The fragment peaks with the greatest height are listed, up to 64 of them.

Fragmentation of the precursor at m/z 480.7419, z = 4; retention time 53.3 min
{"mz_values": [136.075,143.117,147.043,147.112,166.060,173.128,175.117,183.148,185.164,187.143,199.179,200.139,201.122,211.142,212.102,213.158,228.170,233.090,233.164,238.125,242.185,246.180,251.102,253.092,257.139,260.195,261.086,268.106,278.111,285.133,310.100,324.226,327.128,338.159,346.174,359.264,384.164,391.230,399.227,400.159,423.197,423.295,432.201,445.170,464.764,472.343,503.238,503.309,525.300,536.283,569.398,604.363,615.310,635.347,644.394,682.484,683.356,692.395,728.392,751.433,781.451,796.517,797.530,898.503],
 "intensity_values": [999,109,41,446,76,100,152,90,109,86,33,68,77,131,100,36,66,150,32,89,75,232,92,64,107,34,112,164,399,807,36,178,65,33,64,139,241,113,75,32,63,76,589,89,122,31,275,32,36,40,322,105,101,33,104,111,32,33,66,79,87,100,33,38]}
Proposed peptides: {"FHFAPNDYFHDAVLVK": "confident"}
Elemental formula: C93H126N22O23 | Protein match: Nucleosome assembly protein (PTTT1_LOCUS4359, A0A8J9S2E6) | Residues: 169-184
Interpreted peaks:
- imm(Y), 136.075
- y1, 147.112
- internal VL-28, 185.164
- internal PN, 212.102
- internal VL, 213.158
- y2-18, 228.170
- y2, 246.180
- internal HD, 253.092
- a2, 257.139
- b2, 285.133
- internal PND, 327.128
- y3, 359.264
- y7^2, 391.230
- internal FHD, 400.159
- internal HDAV, 423.197
- b3, 432.201
- y8^2, 464.764
- b4, 503.238
- y6, 644.394
- y7, 781.451

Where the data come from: Sample source (organism): Phaeodactylum tricornutum. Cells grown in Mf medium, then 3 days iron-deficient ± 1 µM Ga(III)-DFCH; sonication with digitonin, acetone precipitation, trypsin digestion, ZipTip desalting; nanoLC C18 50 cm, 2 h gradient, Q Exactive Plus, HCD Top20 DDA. Sample conditions: material: cells. Enzyme: trypsin. Spectra were acquired on Q Exactive Plus.